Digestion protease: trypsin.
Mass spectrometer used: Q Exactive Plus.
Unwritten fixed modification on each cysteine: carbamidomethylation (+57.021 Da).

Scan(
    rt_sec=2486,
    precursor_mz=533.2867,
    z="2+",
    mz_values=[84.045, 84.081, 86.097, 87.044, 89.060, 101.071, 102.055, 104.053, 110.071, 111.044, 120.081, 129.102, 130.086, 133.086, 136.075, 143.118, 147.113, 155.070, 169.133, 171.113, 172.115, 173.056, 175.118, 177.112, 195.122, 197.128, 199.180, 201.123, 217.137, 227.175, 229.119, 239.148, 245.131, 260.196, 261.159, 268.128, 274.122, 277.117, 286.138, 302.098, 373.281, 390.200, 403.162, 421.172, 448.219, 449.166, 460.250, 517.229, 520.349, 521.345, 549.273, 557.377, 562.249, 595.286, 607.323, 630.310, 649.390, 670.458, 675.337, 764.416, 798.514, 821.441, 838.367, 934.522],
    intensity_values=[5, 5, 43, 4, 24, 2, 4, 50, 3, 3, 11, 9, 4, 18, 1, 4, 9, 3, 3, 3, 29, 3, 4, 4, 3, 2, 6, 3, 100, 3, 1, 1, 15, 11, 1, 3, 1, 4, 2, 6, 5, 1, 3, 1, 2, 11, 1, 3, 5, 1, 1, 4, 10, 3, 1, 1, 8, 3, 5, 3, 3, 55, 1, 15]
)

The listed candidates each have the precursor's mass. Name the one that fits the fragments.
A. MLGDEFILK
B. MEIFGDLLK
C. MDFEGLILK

A
Matched fragment ions of the b and y series: 9 for A, 4 for B and 4 for C.

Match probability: 0.99
Ion assignments: imm E-H2O (84.05) | imm K-NH3 (84.08) | imm L/I (86.10) | imm E (102.06) | imm M (104.05) | imm F (120.08) | y1-H2O (129.10) | y1-NH3 (130.09) | int LG-CO (143.12) | y1 (147.11) | int LG (171.11) | int GD (173.06) | int IL-CO (199.18) | a2 (217.14) | int IL (227.18) | b2 (245.13) | y2 (260.20) | int FI (261.16) | int EF (277.12) | int LGD (286.14) | int GDE (302.10) | y3 (373.28) | int EFI (390.20) | int GDEF (449.17) | y4 (520.35) | y5 (649.39) | y6 (764.42) | y7 (821.44) | y8 (934.52)